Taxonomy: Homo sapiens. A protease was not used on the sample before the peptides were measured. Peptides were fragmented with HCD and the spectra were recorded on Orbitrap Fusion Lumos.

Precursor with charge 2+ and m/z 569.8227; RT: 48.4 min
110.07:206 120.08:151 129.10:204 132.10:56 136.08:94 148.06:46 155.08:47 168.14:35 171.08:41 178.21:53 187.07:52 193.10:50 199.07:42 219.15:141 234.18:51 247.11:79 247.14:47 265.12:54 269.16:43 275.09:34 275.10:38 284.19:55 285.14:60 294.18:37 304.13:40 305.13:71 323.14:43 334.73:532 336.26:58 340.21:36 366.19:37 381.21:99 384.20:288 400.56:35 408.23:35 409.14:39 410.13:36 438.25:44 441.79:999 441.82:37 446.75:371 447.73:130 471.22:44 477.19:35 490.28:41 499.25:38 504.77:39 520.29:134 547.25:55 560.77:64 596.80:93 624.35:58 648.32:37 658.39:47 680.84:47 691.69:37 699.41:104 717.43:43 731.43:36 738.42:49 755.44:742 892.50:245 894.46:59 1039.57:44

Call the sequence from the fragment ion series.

Precursor record: m/z 569.8227 | charge 2+ | neutral mass 1137.631 Da.

Reading from the C-terminal end, the y series starts at water plus a proton (19.018):
y1 132.10: +113.08 = L/I
y ion 658.39: +526.29 = a stretch of undetermined residues
y ion 755.44: +97.05 = P
y ion 892.50: +137.06 = H
y ion 1039.57: +147.07 = F
From the last y ion to the intact peptide (MH+): 99.07 = V

From the N-terminus, the b series, with one proton (1.007) as its origin:
b2 247.14: +246.13 = a mass that would fit F + V
b3 384.20: +137.06 = H
b ion 894.46: +510.26 = a stretch of undetermined residues
Remaining mass between the last b ion and MH+ - H2O: 226.17 = perhaps L/I + L/I

The complement of y 658.39 lies 413.20 from b 894.46: a stretch of undetermined residues
The complement of y 132.10 lies 113.09 from b 894.46: L/I

From these steps alone: VFHP<gap 413.20>LL. L = Leu or Ile.

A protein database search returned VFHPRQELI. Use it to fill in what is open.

413.20: RQE, 413.202 by calculation
Whole peptide: calculated 1137.629 Da, measured 1137.631.

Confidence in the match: 99%
Fragment matches: 755.44 = y6, 446.75 = y7^2, 384.20 = b3, 892.50 = y7, 110.07 = immonium H, 120.08 = immonium F, 219.15 = a2, 520.29 = y8^2, 447.73 = b7^2, 285.14 = internal FH, 894.46 = b7, 132.10 = y1, 738.42 = y6-NH3, 658.39 = y5, 247.14 = b2, 1039.57 = y8, 366.19 = b3-H2O